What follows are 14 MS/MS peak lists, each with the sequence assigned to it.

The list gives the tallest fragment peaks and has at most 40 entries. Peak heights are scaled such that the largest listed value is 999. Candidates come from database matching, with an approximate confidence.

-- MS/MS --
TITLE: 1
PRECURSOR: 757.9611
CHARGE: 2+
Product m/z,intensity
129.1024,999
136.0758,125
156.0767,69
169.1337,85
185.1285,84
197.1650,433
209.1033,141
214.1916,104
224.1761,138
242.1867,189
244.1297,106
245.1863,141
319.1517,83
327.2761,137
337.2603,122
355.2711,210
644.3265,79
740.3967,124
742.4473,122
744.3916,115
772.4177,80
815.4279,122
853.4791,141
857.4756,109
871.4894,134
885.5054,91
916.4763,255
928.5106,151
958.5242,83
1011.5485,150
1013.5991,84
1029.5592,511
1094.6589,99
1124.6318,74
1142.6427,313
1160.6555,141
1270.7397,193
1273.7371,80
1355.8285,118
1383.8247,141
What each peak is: a2 214.1916, b2-H2O 224.1761, b2 242.1867, y2 245.1863, a3 327.2761, b3-H2O 337.2603, b3 355.2711, b8 885.5054, b9 1013.5991, b10-H2O 1094.6589, y11-H2O 1142.6427, y11 1160.6555, b12 1270.7397, y12 1273.7371, a13 1355.8285, b13 1383.8247
First choice: KIITADKDKVSAIL
Estimated confidence: probable
Competing matches: none found
PTMs: none | Calculated mass: 1513.9079 Da | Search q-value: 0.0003 | Measured neutral mass: 1513.908 Da

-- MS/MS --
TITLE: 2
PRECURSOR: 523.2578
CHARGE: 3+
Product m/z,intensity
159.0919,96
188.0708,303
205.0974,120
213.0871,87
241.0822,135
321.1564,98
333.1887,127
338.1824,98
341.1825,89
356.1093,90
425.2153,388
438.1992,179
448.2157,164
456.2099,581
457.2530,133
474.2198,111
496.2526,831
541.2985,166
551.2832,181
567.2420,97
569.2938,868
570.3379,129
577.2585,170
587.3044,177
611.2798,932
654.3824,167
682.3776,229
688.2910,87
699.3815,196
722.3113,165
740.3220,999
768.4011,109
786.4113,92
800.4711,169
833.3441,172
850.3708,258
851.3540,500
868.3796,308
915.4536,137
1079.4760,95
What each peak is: b2-H2O 213.0871, y2-NH3 321.1564, y2 338.1824, b3-H2O 341.1825, y3 425.2153, b4-H2O 456.2099, b4 474.2198, y4 496.2526, b5-H2O 569.2938, b5 587.3044, y5 611.2798, b6-H2O 682.3776, y6-H2O 722.3113, y6 740.3220, y7-H2O 850.3708, y7-NH3 851.3540, y7 868.3796
First choice: ETKDLLQEDASRY
Estimated confidence: confident
Competing matches: none found
PTMs: none | Calculated mass: 1566.7526 Da | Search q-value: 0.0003 | Measured neutral mass: 1566.752 Da

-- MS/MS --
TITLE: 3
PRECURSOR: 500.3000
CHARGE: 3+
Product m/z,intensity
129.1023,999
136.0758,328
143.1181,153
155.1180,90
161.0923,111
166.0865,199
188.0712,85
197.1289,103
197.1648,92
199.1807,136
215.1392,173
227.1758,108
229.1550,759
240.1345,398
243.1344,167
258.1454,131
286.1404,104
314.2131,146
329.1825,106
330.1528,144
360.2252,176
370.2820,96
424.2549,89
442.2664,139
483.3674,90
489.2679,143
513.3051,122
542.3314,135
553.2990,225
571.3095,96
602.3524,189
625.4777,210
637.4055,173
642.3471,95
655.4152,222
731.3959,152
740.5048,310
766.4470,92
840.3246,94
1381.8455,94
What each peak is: y2 161.0923, a3 258.1454, b3 286.1404, internal EKA 329.1825, y4 360.2252, internal LKK 370.2820, internal LEKA 442.2664, internal LKKL 483.3674, y5 489.2679, b5 542.3314, y6 602.3524, b6-H2O 637.4055, b6 655.4152, y7 731.3959
First choice: DGLKKLIELEKAAA
Estimated confidence: confident
Competing matches: none found
PTMs: none | Calculated mass: 1497.8766 Da | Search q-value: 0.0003 | Measured neutral mass: 1497.878 Da

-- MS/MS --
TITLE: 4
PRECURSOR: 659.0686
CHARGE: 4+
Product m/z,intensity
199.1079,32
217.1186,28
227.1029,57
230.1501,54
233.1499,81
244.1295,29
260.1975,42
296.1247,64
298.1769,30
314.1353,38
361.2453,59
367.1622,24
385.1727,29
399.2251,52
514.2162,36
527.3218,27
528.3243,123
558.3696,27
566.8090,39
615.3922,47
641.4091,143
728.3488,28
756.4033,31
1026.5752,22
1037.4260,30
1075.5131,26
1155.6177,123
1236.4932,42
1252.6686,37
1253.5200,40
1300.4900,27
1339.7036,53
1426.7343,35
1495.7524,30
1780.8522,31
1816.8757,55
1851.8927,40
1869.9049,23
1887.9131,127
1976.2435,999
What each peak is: y2 233.1499, internal EPS-H2O 296.1247, internal EPS 314.1353, internal AEPS 385.1727, internal PESAE 514.2162, y7-H2O 728.3488, b7 756.4033, b10 1026.5752, b11 1155.6177, b12 1252.6686, b13 1339.7036, b14 1426.7343, b15-H2O 1495.7524, b18 1816.8757, b19-H2O 1869.9049, b19 1887.9131
First choice: ARKEEAAKAAEPSSSSTDAPESAETL
Estimated confidence: probable
Competing matches: none found
PTMs: none | Calculated mass: 2632.2464 Da | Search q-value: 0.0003 | Measured neutral mass: 2632.245 Da

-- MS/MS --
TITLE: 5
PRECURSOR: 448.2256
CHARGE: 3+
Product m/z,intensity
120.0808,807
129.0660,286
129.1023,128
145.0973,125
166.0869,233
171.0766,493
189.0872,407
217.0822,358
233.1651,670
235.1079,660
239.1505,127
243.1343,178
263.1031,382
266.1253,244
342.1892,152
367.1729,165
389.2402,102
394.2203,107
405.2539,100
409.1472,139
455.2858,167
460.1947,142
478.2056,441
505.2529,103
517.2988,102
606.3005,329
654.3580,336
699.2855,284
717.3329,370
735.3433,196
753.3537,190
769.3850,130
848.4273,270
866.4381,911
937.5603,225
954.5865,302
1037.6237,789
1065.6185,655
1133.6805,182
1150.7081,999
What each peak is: Imm-F 120.0808, a2 189.0872, b2 217.0822, y2-H2O 243.1343, y3 389.2402, internal HQK 394.2203, internal PDHQ 478.2056, y4 517.2988, internal PDHQK 606.3005, y5 654.3580, internal PDHQKE 735.3433, y6 769.3850, y7-H2O 848.4273, y7 866.4381
First choice: TDFIPDHQKEL
Estimated confidence: confident
Competing matches: none found
PTMs: none | Calculated mass: 1341.6565 Da | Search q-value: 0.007 | Measured neutral mass: 1341.655 Da

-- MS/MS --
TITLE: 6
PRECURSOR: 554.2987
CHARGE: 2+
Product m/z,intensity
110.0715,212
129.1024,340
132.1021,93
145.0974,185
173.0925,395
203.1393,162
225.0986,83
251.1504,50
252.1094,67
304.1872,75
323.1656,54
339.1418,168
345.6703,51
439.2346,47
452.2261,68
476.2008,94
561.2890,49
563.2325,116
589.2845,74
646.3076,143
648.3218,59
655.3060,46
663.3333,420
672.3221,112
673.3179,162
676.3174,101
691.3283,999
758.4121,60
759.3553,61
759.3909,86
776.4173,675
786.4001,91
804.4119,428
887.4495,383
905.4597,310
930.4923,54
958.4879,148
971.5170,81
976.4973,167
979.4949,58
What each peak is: Imm-H 110.0715, y1 132.1021, internal TA-CO 145.0974, internal TA 173.0925, y2 203.1393, internal SH 225.0986, internal HI 251.1504, internal HN 252.1094, y3 304.1872, internal SHN 339.1418, internal NSHI 452.2261, internal HNSH 476.2008, a6 663.3333, b6-H2O 673.3179, b6 691.3283, a7 776.4173, b7-H2O 786.4001, b7 804.4119, b8-H2O 887.4495, b8 905.4597, b9-H2O 958.4879, b9 976.4973, y9 979.4949
First choice: KSHNSHITAL
Estimated confidence: confident
Competing matches: none found
PTMs: none | Calculated mass: 1106.5833 Da | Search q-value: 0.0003 | Measured neutral mass: 1106.583 Da

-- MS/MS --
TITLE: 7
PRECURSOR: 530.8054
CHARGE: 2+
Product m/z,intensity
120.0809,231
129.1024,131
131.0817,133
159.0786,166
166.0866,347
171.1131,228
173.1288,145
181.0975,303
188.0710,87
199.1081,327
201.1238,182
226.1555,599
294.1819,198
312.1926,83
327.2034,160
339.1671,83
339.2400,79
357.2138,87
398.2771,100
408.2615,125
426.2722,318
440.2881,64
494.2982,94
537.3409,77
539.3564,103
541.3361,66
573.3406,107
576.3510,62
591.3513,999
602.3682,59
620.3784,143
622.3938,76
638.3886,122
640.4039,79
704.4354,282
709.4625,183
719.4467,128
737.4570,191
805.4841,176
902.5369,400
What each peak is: Imm-F 120.0809, a2 131.0817, b2 159.0786, y1 166.0866, internal PT-CO 171.1131, internal TV-CO 173.1288, internal PT-H2O 181.0975, internal PT 199.1081, internal TV 201.1238, internal PK 226.1555, internal PTL-H2O 294.1819, internal PTL 312.1926, internal PKT 327.2034, b4-H2O 339.1671, internal LPK 339.2400, internal PKTV 426.2722, internal TLPK 440.2881, y4 494.2982, internal PTLPK 537.3409, y5-H2O 573.3406, y5 591.3513, internal PTLPKT 638.3886, y6 704.4354, y7 805.4841, y8 902.5369
First choice: ASPTLPKTVF
Estimated confidence: confident
Competing matches: none found
PTMs: none | Calculated mass: 1059.5964 Da | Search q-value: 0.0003 | Measured neutral mass: 1059.596 Da

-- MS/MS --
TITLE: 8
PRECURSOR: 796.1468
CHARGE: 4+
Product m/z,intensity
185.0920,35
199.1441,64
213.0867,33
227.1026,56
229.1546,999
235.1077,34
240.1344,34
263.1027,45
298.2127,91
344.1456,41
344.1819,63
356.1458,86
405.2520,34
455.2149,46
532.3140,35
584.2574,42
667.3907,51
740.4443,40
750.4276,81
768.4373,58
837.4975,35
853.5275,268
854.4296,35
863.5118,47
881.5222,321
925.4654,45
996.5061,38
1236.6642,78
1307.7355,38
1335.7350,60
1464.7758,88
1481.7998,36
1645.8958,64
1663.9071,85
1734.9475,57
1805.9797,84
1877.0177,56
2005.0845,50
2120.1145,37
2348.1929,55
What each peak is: internal DP-CO 185.0920, internal DP 213.0867, internal PE 227.1026, y2 229.1546, internal DF-CO 235.1077, internal DF 263.1027, internal DLD 344.1456, y3 344.1819, internal PEE 356.1458, internal PEEV 455.2149, internal PEEVE 584.2574, b6 667.3907, a7 740.4443, b7-H2O 750.4276, b7 768.4373, a8 853.5275, b8-H2O 863.5118, b8 881.5222, b11 1236.6642, a12 1307.7355, b12 1335.7350, b13 1464.7758, b15-H2O 1645.8958, b15 1663.9071, b16 1734.9475, b17 1805.9797, b18 1877.0177, b19 2005.0845, b22 2348.1929
First choice: DRKGPLTIPEEVEKAAAAQNNDLDDFDPL
Estimated confidence: confident
Competing matches: none found
PTMs: none | Calculated mass: 3180.5575 Da | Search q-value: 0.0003 | Measured neutral mass: 3180.558 Da

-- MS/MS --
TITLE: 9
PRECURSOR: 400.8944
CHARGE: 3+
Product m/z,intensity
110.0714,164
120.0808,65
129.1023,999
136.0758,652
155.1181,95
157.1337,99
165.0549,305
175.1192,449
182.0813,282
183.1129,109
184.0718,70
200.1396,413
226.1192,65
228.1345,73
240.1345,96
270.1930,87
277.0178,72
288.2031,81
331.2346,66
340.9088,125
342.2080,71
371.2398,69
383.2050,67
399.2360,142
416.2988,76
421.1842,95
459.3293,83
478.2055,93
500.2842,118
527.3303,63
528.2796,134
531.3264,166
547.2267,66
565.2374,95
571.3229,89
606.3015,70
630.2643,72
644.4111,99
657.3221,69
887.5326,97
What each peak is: y3-NH3++ 200.1396, b2 270.1930, y2 288.2031, a3 371.2398, b3 399.2360, y3 416.2988, a4 500.2842, y4-NH3 527.3303, b4 528.2796, b5 657.3221
First choice: RLEEEQKRL
Estimated confidence: confident
Competing matches: none found
PTMs: none | Calculated mass: 1199.6622 Da | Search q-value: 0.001 | Measured neutral mass: 1199.661 Da

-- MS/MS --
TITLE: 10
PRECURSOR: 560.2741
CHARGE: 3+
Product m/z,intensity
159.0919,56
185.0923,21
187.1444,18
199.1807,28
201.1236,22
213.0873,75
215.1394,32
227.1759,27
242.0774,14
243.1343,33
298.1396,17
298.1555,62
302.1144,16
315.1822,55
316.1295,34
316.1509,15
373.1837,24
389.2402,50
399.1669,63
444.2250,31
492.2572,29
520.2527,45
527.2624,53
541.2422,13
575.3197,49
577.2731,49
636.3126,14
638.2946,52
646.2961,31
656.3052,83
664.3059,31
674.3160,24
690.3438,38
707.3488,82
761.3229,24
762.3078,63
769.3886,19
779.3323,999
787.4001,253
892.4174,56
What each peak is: Imm-W 159.0919, internal PD-CO 185.0923, internal PD 213.0873, y2-H2O 243.1343, internal SDI-H2O 298.1396, internal DW 302.1144, internal WK 315.1822, internal SDI 316.1509, b3 373.1837, y3 389.2402, internal PDW 399.1669, internal WKE 444.2250, a4 492.2572, b4 520.2527, internal PDWK 527.2624, y4 575.3197, b5 577.2731, a6 636.3126, b6-H2O 646.2961, internal PDWKE 656.3052, b6 664.3059, y5 690.3438, b7-H2O 761.3229, b7-NH3 762.3078, y6-H2O 769.3886, b7 779.3323, y6 787.4001, b8 892.4174
First choice: RESFGSDIPDWKEL
Estimated confidence: confident
Competing matches: none found
PTMs: none | Calculated mass: 1677.7999 Da | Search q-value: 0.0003 | Measured neutral mass: 1677.800 Da

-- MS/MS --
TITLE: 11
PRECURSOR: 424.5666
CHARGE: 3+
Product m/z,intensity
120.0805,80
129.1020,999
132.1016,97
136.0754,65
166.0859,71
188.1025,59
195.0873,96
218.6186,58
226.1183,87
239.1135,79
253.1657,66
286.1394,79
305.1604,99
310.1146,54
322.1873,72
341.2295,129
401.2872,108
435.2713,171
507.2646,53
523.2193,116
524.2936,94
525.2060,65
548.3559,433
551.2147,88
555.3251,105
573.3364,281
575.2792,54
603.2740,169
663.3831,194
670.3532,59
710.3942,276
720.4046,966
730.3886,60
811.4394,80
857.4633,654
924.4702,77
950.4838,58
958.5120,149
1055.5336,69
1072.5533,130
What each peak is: Imm-F 120.0805, y1 166.0859, internal HG 195.0873, internal TH 239.1135, internal GDI 286.1394, b6++ 305.1604, internal HGD 310.1146, y2 322.1873, y3 435.2713, y4 548.3559, y5 663.3831, y6 720.4046, y7 857.4633, y8 958.5120, y9-NH3 1055.5336, y9 1072.5533
First choice: AKNTHGDIIRF
Estimated confidence: confident
Competing matches: none found
PTMs: none | Calculated mass: 1270.6782 Da | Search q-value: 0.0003 | Measured neutral mass: 1270.678 Da

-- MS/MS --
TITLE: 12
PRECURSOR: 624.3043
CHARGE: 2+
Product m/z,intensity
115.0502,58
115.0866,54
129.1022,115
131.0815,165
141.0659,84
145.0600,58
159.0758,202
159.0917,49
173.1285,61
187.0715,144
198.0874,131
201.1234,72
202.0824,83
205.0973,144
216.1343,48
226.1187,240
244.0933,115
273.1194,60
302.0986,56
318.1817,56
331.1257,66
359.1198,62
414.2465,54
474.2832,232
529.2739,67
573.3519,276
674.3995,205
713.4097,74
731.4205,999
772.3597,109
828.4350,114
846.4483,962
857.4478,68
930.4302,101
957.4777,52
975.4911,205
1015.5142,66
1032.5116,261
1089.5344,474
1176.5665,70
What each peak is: internal GG 115.0502, a2 131.0815, b2-H2O 141.0659, internal SG 145.0600, b2 159.0758, Imm-W 159.0917, internal TV-CO 173.1285, internal GE 187.0715, b3-H2O 198.0874, internal TV 201.1234, internal SGG 202.0824, y1 205.0973, internal GGE 244.0933, b4 273.1194, internal GED 302.0986, y2 318.1817, internal SGGE 331.1257, internal GGED 359.1198, internal GTVR 414.2465, y3 474.2832, y4 573.3519, y5 674.3995, y6-H2O 713.4097, y6 731.4205, y7-H2O 828.4350, y7 846.4483, b10 930.4302, y8-H2O 957.4777, y8 975.4911, y9 1032.5116, y10 1089.5344, y11 1176.5665
First choice: ASGGEDGTVRIW
Estimated confidence: confident
Competing matches: none found
PTMs: none | Calculated mass: 1246.5942 Da | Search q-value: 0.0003 | Measured neutral mass: 1246.594 Da

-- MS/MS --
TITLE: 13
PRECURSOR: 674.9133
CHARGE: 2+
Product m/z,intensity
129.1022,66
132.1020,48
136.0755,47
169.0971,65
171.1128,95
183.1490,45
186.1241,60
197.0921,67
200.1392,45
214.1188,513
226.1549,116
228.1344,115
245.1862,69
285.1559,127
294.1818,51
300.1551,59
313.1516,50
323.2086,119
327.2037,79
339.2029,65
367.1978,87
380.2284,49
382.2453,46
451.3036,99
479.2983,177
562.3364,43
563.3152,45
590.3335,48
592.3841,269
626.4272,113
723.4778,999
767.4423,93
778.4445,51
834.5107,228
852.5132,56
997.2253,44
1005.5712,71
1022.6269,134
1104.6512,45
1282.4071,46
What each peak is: y1 132.1020, internal LG 171.1128, a2 186.1241, b2-NH3 197.0921, internal NL-CO 200.1392, b2 214.1188, internal PK 226.1549, internal NL 228.1344, y2 245.1862, internal NLG 285.1559, internal GIE 300.1551, internal PPK 323.2086, b3 327.2037, b4-NH3 367.1978, internal PPKG 380.2284, internal PKGV 382.2453, b5-H2O 479.2983, internal PPKGVL 592.3841, y6 626.4272, y7 723.4778, y8-H2O 834.5107, y8 852.5132, b10 1005.5712, y10 1022.6269, b11 1104.6512
First choice: VNLGIEPPKGVLL
Estimated confidence: confident
Competing matches: none found
PTMs: none | Calculated mass: 1347.8126 Da | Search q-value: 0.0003 | Measured neutral mass: 1347.812 Da

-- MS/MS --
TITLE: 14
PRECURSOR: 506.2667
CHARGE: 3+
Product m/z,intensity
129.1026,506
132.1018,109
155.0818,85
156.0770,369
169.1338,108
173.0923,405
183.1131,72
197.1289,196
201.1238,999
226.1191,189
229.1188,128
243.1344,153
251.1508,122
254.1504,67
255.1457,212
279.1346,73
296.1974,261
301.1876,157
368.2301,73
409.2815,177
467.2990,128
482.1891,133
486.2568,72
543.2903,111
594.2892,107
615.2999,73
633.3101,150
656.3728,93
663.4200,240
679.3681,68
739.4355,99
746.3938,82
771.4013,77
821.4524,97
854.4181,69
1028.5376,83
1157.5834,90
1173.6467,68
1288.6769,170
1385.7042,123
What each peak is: y1 132.1018, a2 201.1238, b2 229.1188, y2-H2O 243.1344, internal IDKE 486.2568, y5-H2O 615.2999, y5 633.3101, y6 746.3938, b7 771.4013, y10 1173.6467, y11 1288.6769, b12 1385.7042
First choice: DLDKNGKIDKEEL
Estimated confidence: probable
Competing matches: none found
PTMs: none | Calculated mass: 1515.7781 Da | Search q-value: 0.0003 | Measured neutral mass: 1515.778 Da

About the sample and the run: Origin (species): Caenorhabditis elegans. Digested with chymotrypsin.